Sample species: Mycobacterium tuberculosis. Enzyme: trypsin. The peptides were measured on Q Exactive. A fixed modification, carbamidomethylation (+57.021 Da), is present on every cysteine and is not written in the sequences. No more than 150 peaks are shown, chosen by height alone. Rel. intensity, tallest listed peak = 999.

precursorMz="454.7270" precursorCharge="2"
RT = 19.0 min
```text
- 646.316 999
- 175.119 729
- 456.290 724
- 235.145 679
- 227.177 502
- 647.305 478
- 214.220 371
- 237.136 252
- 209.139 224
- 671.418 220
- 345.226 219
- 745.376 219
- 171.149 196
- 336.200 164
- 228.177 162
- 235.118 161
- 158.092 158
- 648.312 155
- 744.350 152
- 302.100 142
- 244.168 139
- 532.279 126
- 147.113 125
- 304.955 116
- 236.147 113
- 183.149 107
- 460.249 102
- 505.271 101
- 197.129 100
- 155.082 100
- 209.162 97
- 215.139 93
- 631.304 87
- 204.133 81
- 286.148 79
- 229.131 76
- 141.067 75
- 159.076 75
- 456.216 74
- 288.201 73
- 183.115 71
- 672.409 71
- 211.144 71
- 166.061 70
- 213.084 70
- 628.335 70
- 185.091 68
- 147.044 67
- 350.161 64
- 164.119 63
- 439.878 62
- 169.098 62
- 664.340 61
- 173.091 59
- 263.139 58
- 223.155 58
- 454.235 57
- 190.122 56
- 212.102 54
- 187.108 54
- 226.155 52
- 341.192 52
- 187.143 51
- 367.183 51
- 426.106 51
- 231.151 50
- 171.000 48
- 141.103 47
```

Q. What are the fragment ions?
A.
646.316  y6
175.119  y1
235.145  a2
345.226  y3
745.376  y7
158.092  y1-NH3
302.100  int. GED
236.147  a2 13C
460.249  y4
286.148  y5-H2O²⁺
229.131  y2-NH3
263.139  b2

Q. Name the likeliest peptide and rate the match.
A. YVGEDVAR (prob. 99%)

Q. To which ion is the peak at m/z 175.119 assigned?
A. m/z 175.119, ion y1, the last residue (R), charge 1+.

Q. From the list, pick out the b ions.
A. b2.

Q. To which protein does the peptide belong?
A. Adenylate cyclase 2 (cyaB_2, A0A045KFS2), residues 338 to 345 (other genes whose proteins hold it: 2).

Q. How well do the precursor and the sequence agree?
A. Calculation gives m/z 454.7272, hence an error of -0.5 ppm.